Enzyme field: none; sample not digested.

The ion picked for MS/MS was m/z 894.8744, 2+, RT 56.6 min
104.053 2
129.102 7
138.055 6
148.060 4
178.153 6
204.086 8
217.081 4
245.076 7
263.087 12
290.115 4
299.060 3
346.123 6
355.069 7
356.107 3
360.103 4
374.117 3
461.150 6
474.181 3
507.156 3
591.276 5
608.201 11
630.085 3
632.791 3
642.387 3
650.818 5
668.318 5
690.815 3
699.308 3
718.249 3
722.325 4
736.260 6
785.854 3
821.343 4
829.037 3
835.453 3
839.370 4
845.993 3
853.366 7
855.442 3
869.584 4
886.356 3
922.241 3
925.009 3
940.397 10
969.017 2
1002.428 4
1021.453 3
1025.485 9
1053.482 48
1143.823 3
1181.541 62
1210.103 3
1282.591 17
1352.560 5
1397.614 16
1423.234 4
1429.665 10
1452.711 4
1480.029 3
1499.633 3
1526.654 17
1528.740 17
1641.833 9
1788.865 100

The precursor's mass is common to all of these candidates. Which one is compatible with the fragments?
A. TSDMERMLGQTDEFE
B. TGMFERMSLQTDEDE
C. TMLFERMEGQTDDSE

B, namely TGMFERMSLQTDEDE.

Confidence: firm
Peaks accounted for: 104.053 is immonium M; 148.060 is y1; 217.081 is int TD; 245.076 is y2-H2O; 263.087 is y2; 290.115 is b3; 346.123 is int TDE; 360.103 is int DED; 374.117 is y3-H2O; 461.150 is int TDED; 474.181 is int QTDE; 507.156 is y4; 591.276 is b10^2+; 608.201 is y5; 632.791 is b11-H2O^2+; 699.308 is b12^2+; 718.249 is y6-H2O; 722.325 is b6; 736.260 is y6; 821.343 is b14^2+; 853.366 is b7; 886.356 is precursor-NH3^2+; 940.397 is b8; 1025.485 is a9; 1053.482 is b9; 1181.541 is b10; 1282.591 is b11; 1352.560 is y11; 1397.614 is b12; 1499.633 is y12; 1526.654 is b13